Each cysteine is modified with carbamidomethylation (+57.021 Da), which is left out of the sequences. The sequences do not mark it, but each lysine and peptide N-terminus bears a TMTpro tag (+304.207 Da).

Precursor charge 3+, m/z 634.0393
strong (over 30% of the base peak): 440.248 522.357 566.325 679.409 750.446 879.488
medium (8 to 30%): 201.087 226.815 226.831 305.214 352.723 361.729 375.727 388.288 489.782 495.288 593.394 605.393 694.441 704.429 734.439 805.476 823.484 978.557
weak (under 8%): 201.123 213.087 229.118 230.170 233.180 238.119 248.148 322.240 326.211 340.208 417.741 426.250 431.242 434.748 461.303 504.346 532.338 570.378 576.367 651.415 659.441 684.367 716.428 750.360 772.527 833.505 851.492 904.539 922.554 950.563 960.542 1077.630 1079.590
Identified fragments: 522.357: y2 +KA | 593.394: y3 +A | 694.441: y4 +T | 823.484: y5 +E | 922.554: y6 +V | 495.288: b1 +W(+3.99) | 566.325: b2 +A | 679.409: b3 +L | 750.446: b4 +A | 879.488: b5 +E | 978.557: b6 +V | 1077.630: b7 +V | 504.346: y2-H2O | 576.367: y3-NH3 | 805.476: y5-H2O | 904.539: y6-H2O | 960.542: b6-H2O | 651.415: a3 | 851.492: a5 | 950.563: a6 | 201.087: AE internal | 201.123: EV-CO internal | 229.118: EV internal | 605.393: TAK internal | 734.439: ETAK internal | 305.214: intact tag
Best candidate: W(+3.99)ALAEVVETAKA 0.90
PTMs: oxidation to kynurenine on W1
Formula: C74[13C]14H144N16[15N]4O25
Calculated monoisotopic mass: 1899.0963 Da
Matched intensity: 66%
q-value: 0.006
Taxon: Bdellovibrio bacteriovorus
Order not shown by the fragments: K11-A12

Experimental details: The enzyme used for digestion was trypsin. Note that the instrument was Orbitrap Fusion Lumos.